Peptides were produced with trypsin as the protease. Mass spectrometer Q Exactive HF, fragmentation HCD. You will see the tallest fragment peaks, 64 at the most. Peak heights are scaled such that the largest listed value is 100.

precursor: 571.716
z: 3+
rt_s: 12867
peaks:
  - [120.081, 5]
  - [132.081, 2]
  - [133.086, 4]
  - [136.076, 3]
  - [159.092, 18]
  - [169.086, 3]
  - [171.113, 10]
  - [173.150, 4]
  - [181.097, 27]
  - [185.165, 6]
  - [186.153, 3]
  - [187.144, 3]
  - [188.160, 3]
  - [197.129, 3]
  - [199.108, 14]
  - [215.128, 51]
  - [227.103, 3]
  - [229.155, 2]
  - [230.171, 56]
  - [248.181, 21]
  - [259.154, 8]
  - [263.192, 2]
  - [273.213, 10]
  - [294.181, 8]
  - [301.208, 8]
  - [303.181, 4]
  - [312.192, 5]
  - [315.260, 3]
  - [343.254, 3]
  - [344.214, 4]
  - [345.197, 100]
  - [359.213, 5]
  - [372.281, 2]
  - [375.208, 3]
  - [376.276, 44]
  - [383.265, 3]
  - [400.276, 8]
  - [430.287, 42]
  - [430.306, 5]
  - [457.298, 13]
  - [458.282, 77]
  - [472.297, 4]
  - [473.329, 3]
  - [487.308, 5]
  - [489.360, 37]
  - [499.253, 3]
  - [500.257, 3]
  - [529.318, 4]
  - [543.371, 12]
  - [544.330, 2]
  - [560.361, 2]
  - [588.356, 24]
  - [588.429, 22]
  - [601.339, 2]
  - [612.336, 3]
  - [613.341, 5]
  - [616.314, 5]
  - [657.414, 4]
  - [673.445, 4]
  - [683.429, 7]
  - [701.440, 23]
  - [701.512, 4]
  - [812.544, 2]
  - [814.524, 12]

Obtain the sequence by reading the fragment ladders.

Precursor m/z = 571.716, charge = 3+, neutral mass = 1712.126 Da.

Take water plus a proton (19.018) as the start and read the y series from the C-terminus:
y1 376.276: +357.258 = K(+229.16)
y2 489.360: +113.084 = L/I
y3 588.429: +99.069 = V
y4 701.512: +113.083 = L/I
From the end of the y ladder to the whole peptide (MH+): 1011.62 = a gap, left open

For the b series, read from the N-terminus and start from a proton (1.007):
b1 301.208: +300.201 = A with the terminal +229.16
b2 400.276: +99.068 = V
b3 487.308: +87.032 = S
b4 588.356: +101.048 = T
b5 701.440: +113.084 = L/I
b6 814.524: +113.084 = L/I

Between the cleavages of b 814.524 and y 701.512, by the precursor mass: 198.10 = a gap (could be P + T, in either order)

These singly charged ions give only part of the sequence: (+229.16)-AVSTLL(198.10 Da)LVLK(+229.16). L is written for L/I.

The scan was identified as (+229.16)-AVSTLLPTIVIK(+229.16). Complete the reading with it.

PT weighs 198.100, for the gap of 198.10.
Total: 1712.122 Da calculated, 1712.126 Da from the precursor.

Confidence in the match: very high
Interpreted peaks: 376.276: y1, 489.360: y2, 588.429: y3, 701.512: y4, 301.208: b1, 400.276: b2, 487.308: b3, 588.356: b4, 701.440: b5, 814.524: b6, 683.429: b5-H2O, 273.213: a1, 372.281: a2, 560.361: a4, 673.445: a5, 294.181: internal LPT-H2O, 312.192: internal LPT, 230.171: tag ion